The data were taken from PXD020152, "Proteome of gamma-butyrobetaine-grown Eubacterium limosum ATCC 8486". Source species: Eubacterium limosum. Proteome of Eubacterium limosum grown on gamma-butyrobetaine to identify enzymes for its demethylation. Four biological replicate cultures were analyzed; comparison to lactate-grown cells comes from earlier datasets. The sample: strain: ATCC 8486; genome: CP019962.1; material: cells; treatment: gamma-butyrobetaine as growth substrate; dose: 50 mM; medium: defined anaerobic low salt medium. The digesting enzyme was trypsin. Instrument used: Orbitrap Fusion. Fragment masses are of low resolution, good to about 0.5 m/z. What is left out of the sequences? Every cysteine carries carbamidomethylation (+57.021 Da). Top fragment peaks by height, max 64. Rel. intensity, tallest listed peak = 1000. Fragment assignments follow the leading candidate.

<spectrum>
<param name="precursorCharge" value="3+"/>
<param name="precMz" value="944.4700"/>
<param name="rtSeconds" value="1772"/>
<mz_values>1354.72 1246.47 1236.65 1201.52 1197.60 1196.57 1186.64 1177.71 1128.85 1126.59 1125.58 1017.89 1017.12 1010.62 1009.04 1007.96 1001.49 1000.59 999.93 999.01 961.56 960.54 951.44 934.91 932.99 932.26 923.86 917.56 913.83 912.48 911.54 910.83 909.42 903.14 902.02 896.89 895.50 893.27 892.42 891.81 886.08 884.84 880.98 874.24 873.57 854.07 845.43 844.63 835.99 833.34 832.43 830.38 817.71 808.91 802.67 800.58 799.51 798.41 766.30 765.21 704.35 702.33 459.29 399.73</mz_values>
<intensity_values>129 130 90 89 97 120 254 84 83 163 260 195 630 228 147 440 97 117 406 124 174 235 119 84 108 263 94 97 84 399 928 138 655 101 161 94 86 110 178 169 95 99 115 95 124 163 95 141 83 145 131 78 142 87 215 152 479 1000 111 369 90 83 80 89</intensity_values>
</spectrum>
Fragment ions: y4 at 459.29 | y7 at 798.41 | y8 at 911.54 | y9 at 1010.62 | y10 at 1125.58 | y11 at 1196.57 | y13 at 1354.72 | y19++ at 999.93 | y21++ at 1128.85 | y24+++ at 873.57 | b6 at 704.35 | b7 at 832.43 | b15++ at 817.71 | b17++ at 910.83 | b18++ at 960.54 | b19++ at 1017.12 | b22++ at 1186.64 | b17-H2O++ at 902.02 | b19-H2O++ at 1007.96 | b22-H2O++ at 1177.71 | b15-H2O++ or y15++ at 808.91 | y18++ or b18-H2O++ at 951.44 | y7 13C at 799.51 | y8 13C at 912.48 | y10 13C at 1126.59 | y11 13C at 1197.60
Sequences that fit:
  IVQSM[Oxidation]EKPGDNCTGTADVLPLEAQIK via the M+1 peak | 90%
Modifications: oxidation on M5; Elemental formula: C119H200N32O43S2; Bond coverage: 11 of 25